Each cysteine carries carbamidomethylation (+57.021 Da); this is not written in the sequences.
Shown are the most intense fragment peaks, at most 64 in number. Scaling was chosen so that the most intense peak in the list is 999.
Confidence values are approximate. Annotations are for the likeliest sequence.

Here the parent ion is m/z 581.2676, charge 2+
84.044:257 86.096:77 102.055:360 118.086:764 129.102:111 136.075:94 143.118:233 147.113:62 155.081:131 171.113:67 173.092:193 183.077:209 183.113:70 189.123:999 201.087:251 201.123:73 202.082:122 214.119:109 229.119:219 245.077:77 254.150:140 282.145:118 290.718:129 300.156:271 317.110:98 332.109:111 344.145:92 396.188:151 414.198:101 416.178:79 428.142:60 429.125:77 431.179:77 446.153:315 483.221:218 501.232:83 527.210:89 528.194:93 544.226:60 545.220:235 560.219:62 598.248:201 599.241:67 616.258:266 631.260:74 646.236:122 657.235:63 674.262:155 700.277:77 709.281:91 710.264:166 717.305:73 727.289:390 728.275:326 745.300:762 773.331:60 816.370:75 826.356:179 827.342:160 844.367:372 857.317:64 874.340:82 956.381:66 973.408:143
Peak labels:
189.123 → y2
118.086 → y1
745.300 → b7
727.289 → b7-H2O
844.367 → b8
102.055 → a1
728.275 → b7-NH3
446.153 → int. NSDE
300.156 → b3
616.258 → b6
84.044 → imm. E-H2O
201.087 → b2
229.119 → int. EV
483.221 → b5-H2O
183.077 → b2-H2O
598.248 → b6-H2O
173.092 → a2
826.356 → b8-H2O
827.342 → b8-NH3
396.188 → b4-H2O
973.408 → b9
202.082 → int. NS
282.145 → b3-H2O
332.109 → int. SDE
214.119 → int. VN
414.198 → b4
317.110 → int. NSD
344.145 → int. DEV
501.232 → b5
416.178 → int. VNSD
245.077 → int. DE
431.179 → int. SDEV
816.370 → a8
201.123 → int. EV-CO
717.305 → a7
171.113 → y2-H2O
956.381 → b9-NH3
Peptide matches:
* EAVNSDEVEAV: almost certain
Mods: none
Error: +0.8 ppm
Backbone bonds with an ion: 9 of 10
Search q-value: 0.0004
Taxon: Pisum sativum
Precursor neutral mass: 1160.521 Da
Order not shown by the fragments: E1-A2

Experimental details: Origin (species): Lathyrus oleraceus. Experimental condition: material: chloroplast membrane fraction; extract: sucrose gradient membrane fraction, in-gel tryptic digest. Proteins were digested with trypsin. Acquisition instrument: Orbitrap Eclipse.